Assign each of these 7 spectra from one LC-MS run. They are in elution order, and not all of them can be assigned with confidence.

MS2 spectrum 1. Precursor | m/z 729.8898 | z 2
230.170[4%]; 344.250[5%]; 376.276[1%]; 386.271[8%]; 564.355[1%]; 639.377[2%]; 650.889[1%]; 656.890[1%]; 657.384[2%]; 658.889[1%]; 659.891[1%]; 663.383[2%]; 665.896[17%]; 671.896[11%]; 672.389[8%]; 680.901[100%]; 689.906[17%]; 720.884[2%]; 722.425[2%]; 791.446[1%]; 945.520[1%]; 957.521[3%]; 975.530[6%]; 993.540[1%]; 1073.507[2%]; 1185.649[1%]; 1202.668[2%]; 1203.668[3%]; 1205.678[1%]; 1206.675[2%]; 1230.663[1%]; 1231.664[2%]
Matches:
- [+229.1629]-RPSS[+79.9663]SASTK[+229.1629] (0.55)
- [+229.1629]-RPSSS[+79.9663]ASTK[+229.1629] (0.20)
- [+229.1629]-RPS[+79.9663]SSASTK[+229.1629] (0.20)
The fragments leave the site open.
Protein match: Sorbin and SH3 domain-containing protein 1 (Sorbs1, Q62417)
Annotated peaks, assuming the first: 680.901: prec-H3PO4++; 386.271: b1; 975.530: y8-H3PO4; 230.170: whole tag; 722.425: y5; 639.377: b4-H3PO4; 720.884: prec-H2O++; 1073.507: y8; 791.446: y6-H3PO4; 376.276: y1; 564.355: y3

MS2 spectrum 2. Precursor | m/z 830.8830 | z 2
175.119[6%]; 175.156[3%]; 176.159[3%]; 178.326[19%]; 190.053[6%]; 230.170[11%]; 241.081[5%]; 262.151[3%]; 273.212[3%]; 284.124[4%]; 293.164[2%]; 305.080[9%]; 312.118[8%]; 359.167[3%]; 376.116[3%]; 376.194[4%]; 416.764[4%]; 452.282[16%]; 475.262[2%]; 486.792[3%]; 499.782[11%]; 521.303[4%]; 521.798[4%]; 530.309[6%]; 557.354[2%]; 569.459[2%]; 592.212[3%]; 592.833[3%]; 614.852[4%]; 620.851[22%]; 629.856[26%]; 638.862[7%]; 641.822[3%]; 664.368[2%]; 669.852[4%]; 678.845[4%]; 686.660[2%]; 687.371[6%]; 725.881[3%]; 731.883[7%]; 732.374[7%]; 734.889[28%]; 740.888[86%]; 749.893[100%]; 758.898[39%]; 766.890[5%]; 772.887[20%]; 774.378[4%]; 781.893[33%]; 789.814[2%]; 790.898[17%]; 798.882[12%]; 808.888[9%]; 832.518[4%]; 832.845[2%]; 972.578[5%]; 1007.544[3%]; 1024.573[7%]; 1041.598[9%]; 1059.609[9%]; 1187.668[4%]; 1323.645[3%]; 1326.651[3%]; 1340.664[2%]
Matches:
- [+42.0106]-M[+15.9949]DAQSS[+79.9663]AK[+229.1629]VNSR (0.95)
PTMs: acetylation on the N-terminus, oxidation on M1, phosphorylation on S6 and a TMT 6/10/11-plex tag on K8; Elemental formula: C60[13C]4H111N19[15N]O27PS; Explained intensity: 29%; Protein match: Choline-phosphate cytidylyltransferase A (Pcyt1a, P49586)
Annotated peaks: 781.893: prec-H3PO4++; 629.856: y10-H3PO4++; 452.282: y6++; 798.882: prec-CH4SO++; 230.170: whole tag; 305.080: b2; 1059.609: y8-H3PO4; 312.118: b3-CH4SO; 687.371: y11-H3PO4++; 530.309: y8-H3PO4++; 190.053: b1; 175.119: y1; 972.578: y7-H3PO4; 241.081: b2-CH4SO; 1187.668: y9-H3PO4; 832.518: y5; 678.845: y10++; 376.194: y3; 262.151: y2; 359.167: y3-NH3; 486.792: y7-H3PO4++; 376.116: b3; 475.262: y4

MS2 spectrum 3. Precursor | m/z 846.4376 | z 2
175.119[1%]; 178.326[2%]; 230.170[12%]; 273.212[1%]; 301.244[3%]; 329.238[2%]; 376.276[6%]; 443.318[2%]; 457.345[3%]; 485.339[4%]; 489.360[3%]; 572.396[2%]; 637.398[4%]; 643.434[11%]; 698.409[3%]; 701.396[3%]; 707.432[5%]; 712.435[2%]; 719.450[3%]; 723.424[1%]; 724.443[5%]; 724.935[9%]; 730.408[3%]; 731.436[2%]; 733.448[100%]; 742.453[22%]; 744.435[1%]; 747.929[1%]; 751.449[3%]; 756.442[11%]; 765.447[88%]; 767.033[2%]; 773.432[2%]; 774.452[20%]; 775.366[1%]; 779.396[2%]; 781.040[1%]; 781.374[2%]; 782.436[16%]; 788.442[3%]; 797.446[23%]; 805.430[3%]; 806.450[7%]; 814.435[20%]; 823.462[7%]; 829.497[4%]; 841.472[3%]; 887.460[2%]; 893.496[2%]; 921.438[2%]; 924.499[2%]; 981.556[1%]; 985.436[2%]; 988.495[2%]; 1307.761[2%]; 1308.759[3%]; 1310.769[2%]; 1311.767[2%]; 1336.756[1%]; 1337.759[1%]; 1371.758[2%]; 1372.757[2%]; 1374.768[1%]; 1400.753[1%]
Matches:
- [+229.1629]-VRM[+15.9949]S[+79.9663]ADAM[+15.9949]LK[+229.1629] (0.90)
PTMs: a TMT 6/10/11-plex tag on the N-terminus, oxidation on M3, phosphorylation on S4, oxidation on M8 and a TMT 6/10/11-plex tag on K10; Elemental formula: C62[13C]8H125N16[15N]2O23PS2; Explained intensity: 24%; Protein match: Troponin I, fast skeletal muscle (Tnni2, P13412)
Annotated peaks: 797.446: prec-H3PO4++; 814.435: prec-CH4SO++; 230.170: whole tag; 643.434: y4-CH4SO; 376.276: y1; 707.432: y4; 485.339: b2; 829.497: y6-CH4SO; 457.345: a2; 701.396: b4-H3PO4; 301.244: a1; 805.430: y5-NH3; 489.360: y2; 887.460: b6-H3PO4; 893.496: y6; 985.436: b6; 921.438: b6-CH4SO; 329.238: b1; 572.396: y3-CH4SO

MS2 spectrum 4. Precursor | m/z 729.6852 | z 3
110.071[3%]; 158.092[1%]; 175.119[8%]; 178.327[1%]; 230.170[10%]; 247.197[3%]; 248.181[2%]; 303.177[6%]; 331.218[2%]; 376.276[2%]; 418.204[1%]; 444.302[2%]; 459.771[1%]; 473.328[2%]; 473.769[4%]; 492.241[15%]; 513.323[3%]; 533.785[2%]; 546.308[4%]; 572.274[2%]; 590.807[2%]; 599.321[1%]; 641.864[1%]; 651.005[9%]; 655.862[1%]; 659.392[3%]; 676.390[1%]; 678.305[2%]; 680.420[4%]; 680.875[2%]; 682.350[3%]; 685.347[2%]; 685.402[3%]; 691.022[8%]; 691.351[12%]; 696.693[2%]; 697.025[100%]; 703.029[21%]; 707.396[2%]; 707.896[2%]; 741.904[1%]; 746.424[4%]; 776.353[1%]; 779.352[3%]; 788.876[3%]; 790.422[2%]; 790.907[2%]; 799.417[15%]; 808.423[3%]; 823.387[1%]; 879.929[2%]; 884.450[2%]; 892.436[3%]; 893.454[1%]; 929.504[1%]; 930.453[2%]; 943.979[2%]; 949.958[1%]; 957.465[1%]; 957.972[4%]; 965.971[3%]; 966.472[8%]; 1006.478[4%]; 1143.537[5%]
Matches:
- [+229.1629]-TLS[+79.9663]YNRHNLTADTSER (0.99)
PTMs: a TMT 6/10/11-plex tag on the N-terminus and phosphorylation on S3; Elemental formula: C85[13C]4H145N27[15N]O34P; Explained intensity: 60%; Protein match: Sodium/hydrogen exchanger 2 (Slc9a2, Q3ZAS0)
Annotated peaks: 697.025: prec-H3PO4+++; 492.241: y4; 799.417: b12-H3PO4++; 230.170: whole tag; 175.119: y1; 1143.537: y10; 473.769: b6-H3PO4++; 957.972: b15-H3PO4++; 1006.478: y9; 892.436: y8; 779.352: y7; 110.071: imm H; 513.323: b3-H3PO4; 788.876: y13++; 331.218: b1; 879.929: y15-H3PO4++; 572.274: y10++; 678.305: y6; 790.422: b5-H3PO4; 444.302: b2; 893.454: b14-H3PO4++; 823.387: y14-H3PO4++; 741.904: b11-H3PO4++; 655.862: b9-H3PO4++; 676.390: b4-H3PO4; 158.092: y1-NH3; 599.321: b8-H3PO4++

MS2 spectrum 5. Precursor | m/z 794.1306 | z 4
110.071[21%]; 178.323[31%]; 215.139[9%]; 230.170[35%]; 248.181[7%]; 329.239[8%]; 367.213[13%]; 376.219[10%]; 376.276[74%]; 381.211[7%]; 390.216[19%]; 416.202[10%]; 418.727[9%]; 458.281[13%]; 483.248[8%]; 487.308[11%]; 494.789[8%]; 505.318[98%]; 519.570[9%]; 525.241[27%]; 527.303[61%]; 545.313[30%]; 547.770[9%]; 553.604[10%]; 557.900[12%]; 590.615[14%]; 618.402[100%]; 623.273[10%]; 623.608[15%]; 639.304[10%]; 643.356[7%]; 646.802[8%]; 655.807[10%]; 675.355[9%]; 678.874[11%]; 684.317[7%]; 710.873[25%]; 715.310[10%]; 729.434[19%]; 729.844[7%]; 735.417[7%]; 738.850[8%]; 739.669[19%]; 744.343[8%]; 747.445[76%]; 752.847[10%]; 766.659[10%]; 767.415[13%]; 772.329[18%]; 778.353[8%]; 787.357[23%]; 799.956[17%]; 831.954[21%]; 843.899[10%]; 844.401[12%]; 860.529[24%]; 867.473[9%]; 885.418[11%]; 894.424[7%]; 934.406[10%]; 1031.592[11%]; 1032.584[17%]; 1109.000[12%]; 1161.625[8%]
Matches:
- [+229.1629]-VESPHGEETDGHS[+79.9663]LTQEGNLELEK[+229.1629] (0.98)
PTMs: a TMT 6/10/11-plex tag on the N-terminus, phosphorylation on S13 and a TMT 6/10/11-plex tag on K24; Elemental formula: C125[13C]8H212N33[15N]2O52P; Explained intensity: 64%; Protein match: Cardiomyopathy-associated protein 5 (Cmya5, Q70KF4)
Annotated peaks: 618.402: y3; 505.318: y2; 747.445: y4; 376.276: y1; 527.303: b3-H2O; 230.170: whole tag; 545.313: b3; 860.529: y5; 787.357: b13-H3PO4++; 110.071: imm H; 729.434: y4-H2O; 390.216: b5++; 458.281: b2; 844.401: b14-H3PO4++ iso1; 557.900: b13+++; 1031.592: y7; 487.308: y2-H2O; 655.807: b10++; 934.406: b15-H2O++; 752.847: b12++; 843.899: b14-H3PO4++; 547.770: b8++; 418.727: b6++; 215.139: int(LT); 483.248: b7++; 646.802: b10-H2O++; 329.239: b1; 381.211: b5-H2O++; 894.424: b15-H3PO4++; 684.317: b11++

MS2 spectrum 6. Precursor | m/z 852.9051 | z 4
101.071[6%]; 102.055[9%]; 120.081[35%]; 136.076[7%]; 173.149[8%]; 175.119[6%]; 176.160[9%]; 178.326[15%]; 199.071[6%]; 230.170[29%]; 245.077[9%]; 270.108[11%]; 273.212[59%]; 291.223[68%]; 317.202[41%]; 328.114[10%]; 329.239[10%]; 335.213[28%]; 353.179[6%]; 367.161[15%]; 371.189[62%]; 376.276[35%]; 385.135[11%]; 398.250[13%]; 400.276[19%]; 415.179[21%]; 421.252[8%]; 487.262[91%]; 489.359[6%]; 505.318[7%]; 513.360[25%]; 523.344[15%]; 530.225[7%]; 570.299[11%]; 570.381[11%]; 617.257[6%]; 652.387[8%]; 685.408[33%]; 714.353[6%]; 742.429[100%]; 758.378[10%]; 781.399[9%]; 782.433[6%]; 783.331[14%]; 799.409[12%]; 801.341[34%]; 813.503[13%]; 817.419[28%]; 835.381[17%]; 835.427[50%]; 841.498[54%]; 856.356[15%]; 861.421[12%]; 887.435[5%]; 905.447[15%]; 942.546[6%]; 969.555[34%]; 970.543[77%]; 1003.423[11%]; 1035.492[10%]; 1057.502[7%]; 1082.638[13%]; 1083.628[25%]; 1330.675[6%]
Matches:
- [+229.1629]-VALGDGVQLPPGDYSTT[+79.9663]PGGTLFSTT[+79.9663]PGGTR (0.40)
- [+229.1629]-VALGDGVQLPPGDY[+79.9663]STTPGGTLFSTT[+79.9663]PGGTR (0.25)
- [+229.1629]-VALGDGVQLPPGDYS[+79.9663]TTPGGTLFSTT[+79.9663]PGGTR (0.15)
- [+229.1629]-VALGDGVQLPPGDYST[+79.9663]TPGGTLFSTT[+79.9663]PGGTR (0.10)
The fragments leave the site open.
Protein match: Eukaryotic translation initiation factor 4E-binding protein 1 (Eif4ebp1, Q60876)
Annotated peaks, assuming the first: 742.429: b6; 487.262: y5; 841.498: b7; 120.081: imm F; 969.555: b8; 685.408: b5; 230.170: whole tag; 513.360: b3; 400.276: b2; 856.356: y8; 905.447: y9-H3PO4; 367.161: int(PPGD); 813.503: a7; 1082.638: b9; 570.299: y6-H3PO4; 270.108: int(PGD); 570.381: b4; 1003.423: y9; 758.378: y8-H3PO4; 329.239: b1; 136.076: imm Y; 530.225: int(PPGDY); 617.257: int(PPGDYS); 1330.675: y14-H3PO4; 175.119: y1; 101.071: imm Q

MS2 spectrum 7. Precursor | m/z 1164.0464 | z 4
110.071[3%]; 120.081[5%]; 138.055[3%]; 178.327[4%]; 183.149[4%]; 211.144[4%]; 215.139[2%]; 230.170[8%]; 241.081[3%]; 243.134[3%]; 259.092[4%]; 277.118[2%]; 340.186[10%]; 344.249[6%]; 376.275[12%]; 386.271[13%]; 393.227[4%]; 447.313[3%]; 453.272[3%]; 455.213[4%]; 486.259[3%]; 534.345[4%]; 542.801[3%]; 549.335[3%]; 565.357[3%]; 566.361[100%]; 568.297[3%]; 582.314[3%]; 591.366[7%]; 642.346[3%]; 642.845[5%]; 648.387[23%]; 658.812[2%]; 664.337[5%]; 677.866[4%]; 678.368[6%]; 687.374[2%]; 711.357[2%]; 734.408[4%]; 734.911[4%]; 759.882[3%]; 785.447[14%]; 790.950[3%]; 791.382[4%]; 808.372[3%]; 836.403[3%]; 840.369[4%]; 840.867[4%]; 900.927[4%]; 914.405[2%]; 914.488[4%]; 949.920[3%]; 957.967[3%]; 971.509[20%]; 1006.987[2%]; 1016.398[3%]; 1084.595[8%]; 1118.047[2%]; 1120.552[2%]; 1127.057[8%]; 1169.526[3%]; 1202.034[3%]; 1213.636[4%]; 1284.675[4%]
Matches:
- [+229.1629]-RPT[+79.9663]PPASGNEM[+15.9949]TNFAFELDPLELEEEEAELGEHGGSAK[+229.1629] (0.80)
- [+229.1629]-RPTPPAS[+79.9663]GNEM[+15.9949]TNFAFELDPLELEEEEAELGEHGGSAK[+229.1629] (0.05)
The fragments leave the site open.
Annotated peaks, assuming the first: 566.361: b3-H3PO4; 648.387: y5; 971.509: y8; 785.447: y6; 386.271: b1; 376.275: y1; 340.186: int(PLE); 1084.595: y9; 1127.057: y19++; 230.170: whole tag; 591.366: y4; 120.081: imm F; 664.337: b3; 642.845: y11++; 259.092: int(EE); 183.149: int(PL-CO); 1284.675: y11; 211.144: int(PL); 455.213: int(ELDP); 914.488: y7; 393.227: y6++; 900.927: y15++; 534.345: y3; 1213.636: y10; 486.259: y8++; 542.801: y9++; 447.313: y2; 110.071: imm H; 453.272: int(PLEL); 241.081: int(EE-H2O); 836.403: y14++; 582.314: int(PLELE); 243.134: int(EL); 215.139: int(EL-CO); 277.118: int(FE); 711.357: int(PLELEE); 658.812: b10++; 1118.047: y19-H2O++

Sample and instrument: Source species: Mus musculus. Peptides were produced with trypsin as the protease. The mass spectrometer was Orbitrap Fusion Lumos.